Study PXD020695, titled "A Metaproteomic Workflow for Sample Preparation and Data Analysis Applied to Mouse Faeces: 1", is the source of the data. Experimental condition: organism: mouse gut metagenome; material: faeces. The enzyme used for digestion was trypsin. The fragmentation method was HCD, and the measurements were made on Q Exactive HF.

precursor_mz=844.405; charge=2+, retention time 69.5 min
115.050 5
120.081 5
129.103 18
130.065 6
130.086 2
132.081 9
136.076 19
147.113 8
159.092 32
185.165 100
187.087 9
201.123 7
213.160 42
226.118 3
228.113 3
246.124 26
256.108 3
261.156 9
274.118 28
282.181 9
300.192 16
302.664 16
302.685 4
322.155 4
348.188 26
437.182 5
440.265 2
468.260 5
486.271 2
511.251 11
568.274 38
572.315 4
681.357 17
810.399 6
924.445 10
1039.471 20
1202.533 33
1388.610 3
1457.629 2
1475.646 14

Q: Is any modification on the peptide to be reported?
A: No, none to report.

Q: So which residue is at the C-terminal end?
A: Lysine (K).

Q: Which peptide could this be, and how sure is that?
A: IVSWYDNEIGYSNK
P(correct): 99%

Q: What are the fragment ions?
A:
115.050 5 ?
120.081 5 ?
129.103 18 y1-H2O+
130.065 6 ?
130.086 2 y1-NH3+
132.081 9 ?
136.076 19 immonium Y
147.113 8 y1+
159.092 32 immonium W
185.165 100 a2+
187.087 9 ?
201.123 7 ?
213.160 42 b2+
226.118 3 ?
228.113 3 ?
246.124 26 int SW-CO
256.108 3 int SW-H2O
261.156 9 y2+
274.118 28 int SW
282.181 9 b3-H2O+
300.192 16 b3+
302.664 16 ?
302.685 4 ?
322.155 4 ?
348.188 26 y3+
437.182 5 int SWY
440.265 2 ?
468.260 5 b4-H2O+
486.271 2 b4+
511.251 11 y4+
568.274 38 y5+
572.315 4 ?
681.357 17 y6+
810.399 6 y7+
924.445 10 y8+
1039.471 20 y9+
1202.533 33 y10+
1388.610 3 y11+
1457.629 2 y12-H2O+
1475.646 14 y12+

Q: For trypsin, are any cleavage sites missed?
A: None.

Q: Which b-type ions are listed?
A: b2, b3 and b4.